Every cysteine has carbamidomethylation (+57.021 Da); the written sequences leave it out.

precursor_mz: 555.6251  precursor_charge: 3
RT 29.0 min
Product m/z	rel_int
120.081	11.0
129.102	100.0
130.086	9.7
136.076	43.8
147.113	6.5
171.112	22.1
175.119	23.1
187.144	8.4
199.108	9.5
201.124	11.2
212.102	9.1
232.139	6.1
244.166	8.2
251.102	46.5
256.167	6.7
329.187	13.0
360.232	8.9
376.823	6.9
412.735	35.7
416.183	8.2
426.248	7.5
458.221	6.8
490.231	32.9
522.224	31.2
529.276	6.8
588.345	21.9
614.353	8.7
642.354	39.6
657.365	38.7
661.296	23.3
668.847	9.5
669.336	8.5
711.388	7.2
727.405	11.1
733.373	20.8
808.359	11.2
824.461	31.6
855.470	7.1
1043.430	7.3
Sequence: AKEETYNQLLDKGR (confident, 99%)
Modified residues: none
Molecular formula: C71H117N21O25
Mass error: +0.3 ppm
Backbone bonds with an ion: 7 of 13
Precursor neutral mass: 1663.853 Da
Ions assigned: 175.119 (y1) | 232.139 (y2) | 360.232 (y3) | 588.345 (y5) | 668.847 (y11^2) | 733.373 (y12^2) | 329.187 (b3) | 458.221 (b4) | 136.076 (Y immonium)

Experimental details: The study covers Homo sapiens and Mus musculus. Sample conditions: material: fetal cortex; time: third trimester; extract: postsynaptic density fraction. Proteolysis: trypsin. Instrument and fragmentation method: Q Exactive, HCD.